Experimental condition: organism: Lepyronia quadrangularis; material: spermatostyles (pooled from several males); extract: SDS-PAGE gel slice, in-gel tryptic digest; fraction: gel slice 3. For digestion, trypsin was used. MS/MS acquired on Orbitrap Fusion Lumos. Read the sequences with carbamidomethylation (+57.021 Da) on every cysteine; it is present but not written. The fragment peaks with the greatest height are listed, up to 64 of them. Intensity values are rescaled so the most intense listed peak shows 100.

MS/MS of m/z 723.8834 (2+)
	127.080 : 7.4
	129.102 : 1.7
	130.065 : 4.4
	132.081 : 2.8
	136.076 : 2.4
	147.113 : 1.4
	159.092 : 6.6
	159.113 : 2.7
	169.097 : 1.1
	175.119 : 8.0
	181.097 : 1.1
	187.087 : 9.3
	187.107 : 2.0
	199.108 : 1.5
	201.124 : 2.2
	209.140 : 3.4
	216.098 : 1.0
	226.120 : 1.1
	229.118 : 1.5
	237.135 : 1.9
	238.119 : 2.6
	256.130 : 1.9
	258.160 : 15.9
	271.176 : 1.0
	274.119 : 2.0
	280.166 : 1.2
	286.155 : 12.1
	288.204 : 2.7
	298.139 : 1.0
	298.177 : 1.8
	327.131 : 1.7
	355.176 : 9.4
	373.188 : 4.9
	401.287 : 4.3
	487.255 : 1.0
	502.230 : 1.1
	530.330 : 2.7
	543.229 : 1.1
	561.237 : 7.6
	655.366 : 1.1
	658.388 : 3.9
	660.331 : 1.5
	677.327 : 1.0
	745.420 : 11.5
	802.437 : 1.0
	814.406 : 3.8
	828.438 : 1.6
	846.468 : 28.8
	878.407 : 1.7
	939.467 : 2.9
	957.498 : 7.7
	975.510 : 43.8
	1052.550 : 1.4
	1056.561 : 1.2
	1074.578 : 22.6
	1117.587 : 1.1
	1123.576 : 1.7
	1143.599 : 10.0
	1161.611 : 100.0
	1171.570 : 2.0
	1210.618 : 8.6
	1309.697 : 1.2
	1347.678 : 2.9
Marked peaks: 175.119 = y1, 288.204 = y2, 401.287 = y3, 530.330 = y4, 658.388 = y5, 745.420 = y6, 846.468 = y7, 975.510 = y8, 1074.578 = y9, 1161.611 = y10, 1347.678 = y11, 286.155 = b2, 373.188 = b3, 271.176 = y2-17, 957.498 = y8-18, 1056.561 = y9-18, 1143.599 = y10-18, 355.176 = b3-18, 258.160 = a2, 159.113 = int SV-28, 169.097 = int SV-18, 187.107 = int SV, 201.124 = int VQ[Deamidated]-28, 216.098 = int SQ, 229.118 = int VQ[Deamidated], 274.119 = int WS, 502.230 = int WSVQ[Deamidated], 159.092 = immonium W
Putative IDs:
* VWSVQ[Deamidated]TSQELLR | firm, 99%
Modified residues: deamidation on Q5 | Calculated monoisotopic mass: 1445.7514 Da | Precursor mass error: +0.6 ppm | Matched intensity: 78% | Bond coverage: 11 of 11 | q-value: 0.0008 | From protein: Cilia- and flagella-associated protein 52 (g.14670, A0A1B6GZ07) | Location: 398-409 | Stretches of unproven order: none